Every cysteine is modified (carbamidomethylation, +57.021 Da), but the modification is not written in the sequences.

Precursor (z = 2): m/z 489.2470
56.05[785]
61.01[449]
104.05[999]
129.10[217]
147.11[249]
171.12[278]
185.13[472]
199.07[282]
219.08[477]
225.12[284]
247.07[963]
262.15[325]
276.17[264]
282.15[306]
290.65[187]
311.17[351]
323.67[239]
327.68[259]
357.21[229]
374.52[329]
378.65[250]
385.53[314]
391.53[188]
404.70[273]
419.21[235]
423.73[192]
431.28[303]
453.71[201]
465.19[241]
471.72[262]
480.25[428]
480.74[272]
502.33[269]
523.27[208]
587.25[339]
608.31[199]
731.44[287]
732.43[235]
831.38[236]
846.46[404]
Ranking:
- MDTQELLK | 90%
Formula: C41H72N10O15S; Share of listed intensity explained: 37%; Bond coverage: 4 of 7; Protein match: acetyl-CoA carboxytransferase (L484_023614, W9RPK5); Protein positions: 391-398; Observed mass: 976.479 Da; Residues whose order the peaks leave open: T3-Q4, E5-L7
Peak annotations:
56.05[785] <none>
61.01[449] <none>
104.05[999] <imm. M>
129.10[217] <y1-H2O+>
147.11[249] <none>
171.12[278] <none>
185.13[472] <none>
199.07[282] <none>
219.08[477] <a2+>
225.12[284] <none>
247.07[963] <b2+>
262.15[325] <none>
276.17[264] <none>
282.15[306] <none>
290.65[187] <none>
311.17[351] <none>
323.67[239] <none>
327.68[259] <none>
357.21[229] <y6-H2O++>
374.52[329] <none>
378.65[250] <none>
385.53[314] <none>
391.53[188] <none>
404.70[273] <none>
419.21[235] <none>
423.73[192] <y7++>
431.28[303] <none>
453.71[201] <none>
465.19[241] <none>
471.72[262] <none>
480.25[428] <parent-H2O++>
480.74[272] <parent-NH3++>
502.33[269] <y4+>
523.27[208] <none>
587.25[339] <none>
608.31[199] <none>
731.44[287] <y6+>
732.43[235] <none>
831.38[236] <b7+>
846.46[404] <y7+>

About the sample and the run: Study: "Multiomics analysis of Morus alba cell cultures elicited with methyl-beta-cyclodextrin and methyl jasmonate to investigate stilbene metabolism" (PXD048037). Organism: Morus alba. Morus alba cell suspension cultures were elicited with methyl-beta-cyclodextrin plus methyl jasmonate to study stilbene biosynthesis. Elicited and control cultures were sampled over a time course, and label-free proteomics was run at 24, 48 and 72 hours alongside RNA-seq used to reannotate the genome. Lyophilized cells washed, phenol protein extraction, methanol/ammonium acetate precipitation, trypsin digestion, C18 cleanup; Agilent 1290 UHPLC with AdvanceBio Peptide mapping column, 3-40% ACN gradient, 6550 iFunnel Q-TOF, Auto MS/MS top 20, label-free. The sample: material: suspension culture cells; extract: total protein, phenol extraction, tryptic digest; treatment: control (unelicited); time: 72 h. The sample was digested using trypsin. MS2 spectra: CID, acquired on 6550 iFunnel Q-TOF LC/MS.